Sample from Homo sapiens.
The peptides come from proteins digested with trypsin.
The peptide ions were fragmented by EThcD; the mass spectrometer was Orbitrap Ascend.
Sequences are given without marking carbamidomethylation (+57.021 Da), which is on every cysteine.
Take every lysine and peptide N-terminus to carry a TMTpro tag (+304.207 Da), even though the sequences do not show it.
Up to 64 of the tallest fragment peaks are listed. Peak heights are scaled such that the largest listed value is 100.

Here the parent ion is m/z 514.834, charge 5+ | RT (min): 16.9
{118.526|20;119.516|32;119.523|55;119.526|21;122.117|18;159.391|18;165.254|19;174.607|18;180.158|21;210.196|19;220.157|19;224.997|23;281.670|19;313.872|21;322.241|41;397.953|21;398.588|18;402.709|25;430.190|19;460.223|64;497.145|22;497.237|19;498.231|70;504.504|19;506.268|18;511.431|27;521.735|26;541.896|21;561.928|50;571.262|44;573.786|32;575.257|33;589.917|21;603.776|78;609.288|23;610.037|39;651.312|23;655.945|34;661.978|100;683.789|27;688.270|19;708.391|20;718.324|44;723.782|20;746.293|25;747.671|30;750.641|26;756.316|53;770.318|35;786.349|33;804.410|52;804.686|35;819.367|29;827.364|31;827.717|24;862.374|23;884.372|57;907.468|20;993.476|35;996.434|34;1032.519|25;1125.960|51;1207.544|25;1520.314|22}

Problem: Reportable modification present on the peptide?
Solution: None to report.

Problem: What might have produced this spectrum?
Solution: GHCQDINECRHPGTCPDGR
Probability correct: 95%

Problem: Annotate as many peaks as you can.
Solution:
  661.978 c14^3
  460.223 c5^2
  884.372 z15^2
  804.410 c4
  718.324 c9^2
  571.262 b11^3
  770.318 z13^2
  996.434 y9
  573.786 c7^2
  747.671 c16^3
  511.431 p-NH3^5
  1032.519 c6
  402.709 c4^2
  746.293 z7
  609.288 c12^3
  589.917 z15^3
  688.270 y6-NH3
  430.190 y8^2

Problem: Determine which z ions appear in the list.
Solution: z7, z13 and z15.

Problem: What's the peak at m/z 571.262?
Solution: The ion b11^3 gives the peak at m/z 571.262; it corresponds to the first 11 residues (GHCQDINECRH), charge 3+.